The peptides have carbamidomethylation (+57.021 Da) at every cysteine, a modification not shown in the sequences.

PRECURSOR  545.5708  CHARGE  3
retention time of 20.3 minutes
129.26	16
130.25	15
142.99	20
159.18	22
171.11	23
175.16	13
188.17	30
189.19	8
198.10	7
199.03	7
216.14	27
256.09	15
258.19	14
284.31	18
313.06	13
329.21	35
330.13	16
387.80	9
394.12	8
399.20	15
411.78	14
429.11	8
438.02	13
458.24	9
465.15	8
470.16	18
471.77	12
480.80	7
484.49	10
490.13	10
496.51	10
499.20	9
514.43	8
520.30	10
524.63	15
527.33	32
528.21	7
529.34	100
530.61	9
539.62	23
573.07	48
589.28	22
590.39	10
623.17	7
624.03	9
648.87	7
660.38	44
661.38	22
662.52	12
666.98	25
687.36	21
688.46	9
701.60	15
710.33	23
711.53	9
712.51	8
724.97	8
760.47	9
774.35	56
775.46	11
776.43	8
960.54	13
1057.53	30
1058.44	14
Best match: NTSSTSPWSCGASHR - 99%
Modifications: only the fixed ones
Monoisotopic mass: 1633.6903 Da
Error: +0.2 ppm
Bond coverage: 12 of 14
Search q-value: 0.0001
Residues whose order the peaks leave open: N1-T2, S13-H14
Identified fragments:
159.18 imm(W)
175.16 y1+
188.17 a2+
198.10 b2-H2O+
199.03 b2-NH3+
216.14 b2+
329.21 b7-H2O++
387.80 y7++
399.20 y3+
470.16 y4+
480.80 y8++
527.33 y5+
528.21 y5+ iso1
529.34 y9++
539.62 prec-H2O+++
573.07 y10++
623.17 y11++
666.98 y12++
687.36 y6+
688.46 y6+ iso1
710.33 y13++
774.35 y7+
775.46 y7+ iso1
960.54 y8+
1057.53 y9+
1058.44 y9+ iso1

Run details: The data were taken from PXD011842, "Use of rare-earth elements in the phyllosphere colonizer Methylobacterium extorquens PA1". Species sampled: Methylorubrum extorquens PA1. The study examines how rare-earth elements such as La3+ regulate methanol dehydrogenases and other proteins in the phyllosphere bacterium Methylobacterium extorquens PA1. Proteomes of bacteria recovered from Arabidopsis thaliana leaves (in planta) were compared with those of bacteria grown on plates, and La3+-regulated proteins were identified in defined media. Sample conditions: strain: PA1; material: bacterial cells; setting: in planta (Arabidopsis thaliana phyllosphere). The protease here was trypsin. Mass spectrometer Orbitrap Fusion, fragmentation HCD. Low-resolution MS/MS; allow 0.5 m/z on fragment masses.